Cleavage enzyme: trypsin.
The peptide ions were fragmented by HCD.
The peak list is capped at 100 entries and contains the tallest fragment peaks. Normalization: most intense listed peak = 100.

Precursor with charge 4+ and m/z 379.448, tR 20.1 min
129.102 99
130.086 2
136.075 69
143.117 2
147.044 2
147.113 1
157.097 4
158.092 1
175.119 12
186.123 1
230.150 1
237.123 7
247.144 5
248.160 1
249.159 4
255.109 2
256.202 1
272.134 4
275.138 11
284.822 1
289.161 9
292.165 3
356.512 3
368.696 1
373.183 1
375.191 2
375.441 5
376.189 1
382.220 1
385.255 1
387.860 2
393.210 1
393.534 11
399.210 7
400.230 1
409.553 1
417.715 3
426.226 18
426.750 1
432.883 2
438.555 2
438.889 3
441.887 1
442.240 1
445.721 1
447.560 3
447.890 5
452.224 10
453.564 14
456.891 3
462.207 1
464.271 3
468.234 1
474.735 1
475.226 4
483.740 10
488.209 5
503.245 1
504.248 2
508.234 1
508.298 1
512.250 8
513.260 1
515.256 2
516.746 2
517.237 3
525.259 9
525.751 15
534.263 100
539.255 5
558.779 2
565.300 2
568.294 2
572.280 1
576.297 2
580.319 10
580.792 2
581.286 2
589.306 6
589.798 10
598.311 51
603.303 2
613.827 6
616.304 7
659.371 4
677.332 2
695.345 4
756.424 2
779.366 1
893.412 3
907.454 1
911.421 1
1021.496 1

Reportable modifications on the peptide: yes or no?
Yes, as follows: carbamylation on the N-terminus.

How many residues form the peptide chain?
11 residues long.

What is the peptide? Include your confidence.
[Carbamyl]-IYKTDRDKYNR (prob. 99%)

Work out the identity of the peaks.
y8^2+ at 534.263 | a1 at 129.102 | imm Y at 136.075 | y9^2+ at 598.311 | y6^2+ at 426.226 | y8-17^2+ at 525.751 | y10^3+ at 453.564 | y1 at 175.119 | y4 at 580.319 | y7^2+ at 483.740 | y9-17^2+ at 589.798 | y3 at 452.224 | y2 at 289.161 | y8-18^2+ at 525.259 | y9^3+ at 399.210 | y9-18^2+ at 589.306 | internal TDRD at 488.209 | y2-17 at 272.134 | y7-17^2+ at 475.226 | b1 at 157.097 | y5 at 695.345 | b10^3+ at 447.560 | y8^3+ at 356.512 | a2 at 292.165 | y6-17^2+ at 417.715 | p-17^4+ at 375.191 | y5-18 at 677.332 | internal DRDK at 515.256 | internal RDK at 400.230 | internal YKT at 393.210 | internal TDR at 373.183 | y1-17 at 158.092 | y7-18^2+ at 474.735 | b7^2+ at 468.234 | internal KT at 230.150